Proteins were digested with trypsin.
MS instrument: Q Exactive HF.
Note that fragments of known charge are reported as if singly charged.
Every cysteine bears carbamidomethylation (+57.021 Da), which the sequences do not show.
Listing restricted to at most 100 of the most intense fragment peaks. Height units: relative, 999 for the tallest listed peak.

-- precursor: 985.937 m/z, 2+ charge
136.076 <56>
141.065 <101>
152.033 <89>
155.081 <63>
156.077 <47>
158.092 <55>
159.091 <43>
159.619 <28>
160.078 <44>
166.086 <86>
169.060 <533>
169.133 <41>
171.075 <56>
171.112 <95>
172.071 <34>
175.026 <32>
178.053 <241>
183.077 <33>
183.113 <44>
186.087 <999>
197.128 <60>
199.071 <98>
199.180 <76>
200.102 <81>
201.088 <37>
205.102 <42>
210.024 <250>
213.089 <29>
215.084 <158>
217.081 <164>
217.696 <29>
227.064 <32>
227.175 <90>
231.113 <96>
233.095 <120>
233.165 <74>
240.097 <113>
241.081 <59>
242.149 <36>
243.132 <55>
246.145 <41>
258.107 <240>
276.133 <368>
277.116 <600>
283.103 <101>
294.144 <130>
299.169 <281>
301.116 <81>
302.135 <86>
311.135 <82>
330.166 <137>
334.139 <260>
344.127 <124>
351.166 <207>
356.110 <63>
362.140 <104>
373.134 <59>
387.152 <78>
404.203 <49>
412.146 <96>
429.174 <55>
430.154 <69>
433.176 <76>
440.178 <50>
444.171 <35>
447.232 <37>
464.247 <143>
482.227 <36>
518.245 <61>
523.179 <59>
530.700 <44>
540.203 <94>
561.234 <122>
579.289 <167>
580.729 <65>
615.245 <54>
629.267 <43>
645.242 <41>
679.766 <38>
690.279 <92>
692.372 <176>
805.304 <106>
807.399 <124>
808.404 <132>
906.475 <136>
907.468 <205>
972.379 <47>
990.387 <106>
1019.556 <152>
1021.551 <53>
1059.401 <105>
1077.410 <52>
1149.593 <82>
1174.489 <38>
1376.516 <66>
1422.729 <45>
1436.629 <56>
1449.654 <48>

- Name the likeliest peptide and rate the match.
  MTEAQEDGQSTSELIGQF [high, 99%]

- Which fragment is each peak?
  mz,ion
166.09,y1
205.10,a2
215.08,b2-H2O
233.10,b2
276.13,y2-H2O
277.12,y2-NH3
294.14,y2
299.17,int(IGQ)
301.12,int(DGQ)
302.14,int(TEA)
330.17,int(SEL)
334.14,a3
344.13,b3-H2O
351.17,y3
362.14,b3
373.13,int(QED)
430.15,int(QEDG)
433.18,b4
444.17,int(AQED)
447.23,y4-NH3
464.25,y4
561.23,b5
690.28,b6
805.30,b7
972.38,b9-H2O
990.39,b9
1059.40,b10-H2O
1077.41,b10
1376.52,b13-H2O

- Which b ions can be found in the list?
  b2, b3, b4, b5, b6, b7, b9 and b10.

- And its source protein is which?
  Endoplasmin (Hsp90b1, P08113), residues 178 to 195.